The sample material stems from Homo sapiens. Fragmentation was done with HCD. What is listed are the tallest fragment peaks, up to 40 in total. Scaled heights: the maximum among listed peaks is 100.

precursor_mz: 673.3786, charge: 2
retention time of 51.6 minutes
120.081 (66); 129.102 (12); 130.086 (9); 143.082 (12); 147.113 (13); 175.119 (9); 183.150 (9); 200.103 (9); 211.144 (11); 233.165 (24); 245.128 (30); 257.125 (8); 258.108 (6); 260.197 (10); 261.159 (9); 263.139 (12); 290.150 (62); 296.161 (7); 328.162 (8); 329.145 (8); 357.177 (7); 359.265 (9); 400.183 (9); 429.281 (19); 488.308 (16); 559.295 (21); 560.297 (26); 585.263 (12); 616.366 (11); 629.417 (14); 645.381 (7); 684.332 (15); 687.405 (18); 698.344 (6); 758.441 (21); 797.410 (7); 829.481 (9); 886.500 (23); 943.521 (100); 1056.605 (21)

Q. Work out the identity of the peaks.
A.
| m/z | ion |
|---|---|
| 120.081 | imm F |
| 129.102 | y(1)-H2O |
| 130.086 | y(1)-NH3 |
| 143.082 | b(2) |
| 147.113 | y(1) |
| 200.103 | internal AQ |
| 233.165 | internal FL-CO |
| 257.125 | internal GGAA |
| 258.108 | internal QE |
| 260.197 | y(2) |
| 261.159 | internal FL |
| 290.150 | b(3) |
| 329.145 | internal AQE |
| 357.177 | internal QEV |
| 359.265 | y(3) |
| 400.183 | internal AAQE |
| 488.308 | y(4) |
| 616.366 | y(5) |
| 687.405 | y(6) |
| 758.441 | y(7) |
| 829.481 | y(8) |
| 886.500 | y(9) |
| 943.521 | y(10) |
| 1056.605 | y(11) |

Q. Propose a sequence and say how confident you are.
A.
#1 AAFLGGAAAQEVIK (0.99)

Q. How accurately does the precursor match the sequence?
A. The m/z calculates to 673.3774, so the error is +1.9 ppm.

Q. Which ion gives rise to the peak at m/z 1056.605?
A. The signal at m/z 1056.605 corresponds to y(11), namely the last 11 residues (LGGAAAQEVIK), charge 1+.

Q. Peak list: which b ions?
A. b2 and b3.